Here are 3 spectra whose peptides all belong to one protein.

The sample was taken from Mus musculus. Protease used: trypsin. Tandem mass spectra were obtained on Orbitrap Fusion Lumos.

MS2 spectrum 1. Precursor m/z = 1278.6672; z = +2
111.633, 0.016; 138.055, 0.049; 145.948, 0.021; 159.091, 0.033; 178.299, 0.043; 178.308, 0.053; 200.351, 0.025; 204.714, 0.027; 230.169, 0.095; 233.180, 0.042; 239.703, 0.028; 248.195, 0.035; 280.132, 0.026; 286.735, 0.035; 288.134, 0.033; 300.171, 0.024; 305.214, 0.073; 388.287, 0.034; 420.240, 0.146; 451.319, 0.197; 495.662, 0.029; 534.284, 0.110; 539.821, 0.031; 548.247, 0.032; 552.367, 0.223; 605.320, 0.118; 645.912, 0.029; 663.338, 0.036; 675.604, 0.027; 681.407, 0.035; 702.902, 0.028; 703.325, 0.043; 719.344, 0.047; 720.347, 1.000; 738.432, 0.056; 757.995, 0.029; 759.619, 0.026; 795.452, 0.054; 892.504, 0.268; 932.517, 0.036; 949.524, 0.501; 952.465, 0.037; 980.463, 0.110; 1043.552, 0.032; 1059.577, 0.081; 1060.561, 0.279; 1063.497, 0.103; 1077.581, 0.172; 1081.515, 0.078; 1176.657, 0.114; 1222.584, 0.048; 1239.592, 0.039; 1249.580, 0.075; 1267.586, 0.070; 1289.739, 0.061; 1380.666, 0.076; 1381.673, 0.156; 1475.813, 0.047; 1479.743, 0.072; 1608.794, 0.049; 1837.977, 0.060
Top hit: [TMTpro]-DNADPYTWLVQGPGGETK[TMTpro] (99%)
Matched peaks:
* 159.091 = Imm-W
* 288.134 = TW internal
* 300.171 = WL internal
* 305.214 = whole tag
* 420.240 = b1
* 451.319 = y1
* 534.284 = b2
* 548.247 = PYTW internal
* 552.367 = y2
* 605.320 = b3
* 681.407 = y3
* 703.325 = b4-NH3
* 720.347 = b4
* 738.432 = y4
* 795.452 = y5
* 892.504 = y6
* 949.524 = y7
* 952.465 = a6
* 980.463 = b6
* 1059.577 = y8-H2O
* 1060.561 = y8-NH3
* 1063.497 = b7-H2O
* 1077.581 = y8
* 1081.515 = b7
* 1176.657 = y9
* 1239.592 = a8
* 1249.580 = b8-H2O
* 1267.586 = b8
* 1289.739 = y10
* 1380.666 = b9
* 1475.813 = y11
* 1479.743 = b10

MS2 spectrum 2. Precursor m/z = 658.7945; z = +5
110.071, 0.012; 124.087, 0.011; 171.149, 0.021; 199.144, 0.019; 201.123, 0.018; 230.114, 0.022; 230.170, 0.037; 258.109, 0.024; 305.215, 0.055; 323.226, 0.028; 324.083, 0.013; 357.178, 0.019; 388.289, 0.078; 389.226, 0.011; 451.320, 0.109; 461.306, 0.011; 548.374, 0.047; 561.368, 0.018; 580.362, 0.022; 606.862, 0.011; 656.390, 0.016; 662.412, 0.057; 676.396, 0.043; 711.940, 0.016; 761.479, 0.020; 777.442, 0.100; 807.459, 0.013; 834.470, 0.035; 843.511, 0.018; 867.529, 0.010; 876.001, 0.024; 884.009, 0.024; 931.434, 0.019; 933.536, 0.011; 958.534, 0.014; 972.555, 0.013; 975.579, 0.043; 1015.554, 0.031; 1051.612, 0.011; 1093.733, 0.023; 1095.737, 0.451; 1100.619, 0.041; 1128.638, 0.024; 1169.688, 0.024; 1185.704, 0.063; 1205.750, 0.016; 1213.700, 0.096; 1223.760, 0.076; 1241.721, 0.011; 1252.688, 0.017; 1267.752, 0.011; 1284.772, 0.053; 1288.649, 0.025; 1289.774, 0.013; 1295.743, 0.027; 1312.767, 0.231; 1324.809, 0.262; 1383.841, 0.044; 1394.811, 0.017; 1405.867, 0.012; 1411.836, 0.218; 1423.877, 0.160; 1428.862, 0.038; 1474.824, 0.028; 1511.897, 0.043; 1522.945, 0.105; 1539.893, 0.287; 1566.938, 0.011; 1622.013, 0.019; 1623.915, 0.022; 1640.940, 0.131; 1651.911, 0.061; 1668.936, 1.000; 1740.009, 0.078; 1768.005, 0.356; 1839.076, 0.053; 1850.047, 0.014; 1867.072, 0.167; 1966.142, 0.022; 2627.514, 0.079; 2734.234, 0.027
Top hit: [TMTpro]-RRPEEQIVVQEVVVTQK[TMTpro]DPK[TMTpro] (99%)
Matched peaks:
* 171.149 = VV-CO internal
* 199.144 = VV internal
* 201.123 = VT internal
* 230.114 = TQ internal
* 258.109 = EQ internal
* 305.215 = whole tag
* 357.178 = VQE internal
* 451.320 = y1
* 548.374 = y2
* 561.368 = QK[TMTpro] internal
* 662.412 = TQK[TMTpro] internal
* 676.396 = QK[TMTpro]D internal
* 761.479 = VTQK[TMTpro] internal
* 777.442 = TQK[TMTpro]D internal
* 843.511 = b4
* 876.001 = b12-NH3 2+
* 972.555 = b5
* 1100.619 = b6
* 1185.704 = a7
* 1205.750 = y5-H2O
* 1213.700 = b7
* 1223.760 = y5
* 1284.772 = a8
* 1295.743 = b8-NH3
* 1312.767 = b8
* 1324.809 = y6
* 1383.841 = a9
* 1394.811 = b9-NH3
* 1405.867 = y7-H2O
* 1411.836 = b9
* 1423.877 = y7
* 1511.897 = a10
* 1522.945 = y8
* 1539.893 = b10
* 1622.013 = y9
* 1640.940 = a11
* 1651.911 = b11-NH3
* 1668.936 = b11
* 1740.009 = a12
* 1768.005 = b12
* 1839.076 = a13
* 1850.047 = b13-NH3
* 1867.072 = b13
* 1966.142 = b14

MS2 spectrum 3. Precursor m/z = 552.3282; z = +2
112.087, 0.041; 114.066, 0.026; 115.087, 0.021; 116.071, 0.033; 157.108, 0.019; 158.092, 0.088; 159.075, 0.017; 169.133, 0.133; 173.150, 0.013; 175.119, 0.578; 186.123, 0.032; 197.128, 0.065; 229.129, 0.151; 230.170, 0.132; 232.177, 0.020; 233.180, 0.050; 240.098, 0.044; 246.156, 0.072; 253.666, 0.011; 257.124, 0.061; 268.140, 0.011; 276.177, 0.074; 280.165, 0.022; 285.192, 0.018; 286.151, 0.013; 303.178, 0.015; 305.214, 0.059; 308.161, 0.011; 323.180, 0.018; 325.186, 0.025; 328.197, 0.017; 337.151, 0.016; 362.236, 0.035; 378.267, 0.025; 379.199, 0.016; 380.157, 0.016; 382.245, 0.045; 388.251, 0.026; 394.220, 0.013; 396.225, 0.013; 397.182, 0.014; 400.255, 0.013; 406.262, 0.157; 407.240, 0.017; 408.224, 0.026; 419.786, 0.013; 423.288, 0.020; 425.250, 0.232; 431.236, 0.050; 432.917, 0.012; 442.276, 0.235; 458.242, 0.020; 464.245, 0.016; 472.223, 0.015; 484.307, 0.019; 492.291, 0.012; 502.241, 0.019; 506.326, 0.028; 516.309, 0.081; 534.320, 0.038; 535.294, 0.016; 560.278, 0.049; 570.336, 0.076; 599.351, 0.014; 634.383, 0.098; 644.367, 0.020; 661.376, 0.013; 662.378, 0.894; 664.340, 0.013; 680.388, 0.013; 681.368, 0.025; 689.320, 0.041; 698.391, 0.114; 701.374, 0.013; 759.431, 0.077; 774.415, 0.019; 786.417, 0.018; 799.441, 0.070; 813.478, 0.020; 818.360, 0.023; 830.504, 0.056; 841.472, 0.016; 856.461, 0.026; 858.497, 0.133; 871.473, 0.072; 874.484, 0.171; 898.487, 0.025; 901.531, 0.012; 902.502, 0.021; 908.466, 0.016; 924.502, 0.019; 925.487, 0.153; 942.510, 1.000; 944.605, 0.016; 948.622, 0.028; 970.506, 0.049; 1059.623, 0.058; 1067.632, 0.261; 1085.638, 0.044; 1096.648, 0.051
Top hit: [TMTpro]-TQQPVAR (99%)
Matched peaks:
* 112.087 = Imm-R-NH3
* 157.108 = y1-H2O
* 158.092 = y1-NH3
* 169.133 = PV-CO internal
* 175.119 = y1
* 197.128 = PV internal
* 229.129 = y2-NH3
* 246.156 = y2
* 257.124 = QQ internal
* 305.214 = whole tag
* 325.186 = QPV internal
* 328.197 = y3-NH3
* 378.267 = a1
* 396.225 = QPVA internal
* 406.262 = b1
* 425.250 = y4-NH3
* 442.276 = y4
* 506.326 = a2
* 516.309 = b2-H2O
* 534.320 = b2
* 570.336 = y5
* 634.383 = a3
* 644.367 = b3-H2O
* 662.378 = b3
* 681.368 = y6-NH3
* 698.391 = y6
* 759.431 = b4
* 830.504 = a5
* 841.472 = b5-NH3
* 858.497 = b5

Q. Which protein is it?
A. Envoplakin (Evpl, Q9D952).